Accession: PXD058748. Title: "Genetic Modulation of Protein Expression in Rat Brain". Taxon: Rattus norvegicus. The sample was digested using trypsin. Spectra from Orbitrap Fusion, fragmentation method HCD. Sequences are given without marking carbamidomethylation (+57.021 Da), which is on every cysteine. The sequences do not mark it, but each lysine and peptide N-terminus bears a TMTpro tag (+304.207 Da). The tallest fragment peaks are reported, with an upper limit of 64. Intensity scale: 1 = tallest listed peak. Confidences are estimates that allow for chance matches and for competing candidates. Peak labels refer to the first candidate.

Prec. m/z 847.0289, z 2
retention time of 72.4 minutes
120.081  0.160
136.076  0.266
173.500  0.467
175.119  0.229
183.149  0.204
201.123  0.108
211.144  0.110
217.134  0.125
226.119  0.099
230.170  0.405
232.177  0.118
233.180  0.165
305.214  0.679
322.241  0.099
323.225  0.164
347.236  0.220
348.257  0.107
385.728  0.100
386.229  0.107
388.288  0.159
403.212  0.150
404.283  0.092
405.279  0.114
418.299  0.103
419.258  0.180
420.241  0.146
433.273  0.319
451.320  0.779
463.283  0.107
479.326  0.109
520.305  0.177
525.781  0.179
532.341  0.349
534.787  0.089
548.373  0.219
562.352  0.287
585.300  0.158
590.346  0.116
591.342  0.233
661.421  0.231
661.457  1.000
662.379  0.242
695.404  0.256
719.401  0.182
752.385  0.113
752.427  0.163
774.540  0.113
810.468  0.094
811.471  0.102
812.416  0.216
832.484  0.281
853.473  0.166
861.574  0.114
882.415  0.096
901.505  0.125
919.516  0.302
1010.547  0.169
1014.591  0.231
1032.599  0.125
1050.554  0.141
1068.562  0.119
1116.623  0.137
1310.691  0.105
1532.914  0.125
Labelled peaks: {"whole tag": 305.214, "a1": 405.279, "b1": 433.273, "y1": 451.320, "b2": 520.305, "b3": 591.342, "y3": 661.457, "b4": 662.379, "b5": 719.401, "y4": 774.540, "b6": 832.484, "y5": 861.574, "b7-H2O": 901.505, "b7": 919.516, "b8-H2O": 1014.591, "b8": 1032.599}
Suggested sequence: QSAAGLSLPLK
Posterior probability: 99%
Modifications: only the fixed ones | Formula: C64[13C]14H135N15[15N]4O21 | Matched intensity: 39% | Cleavages seen: 9 of 10 | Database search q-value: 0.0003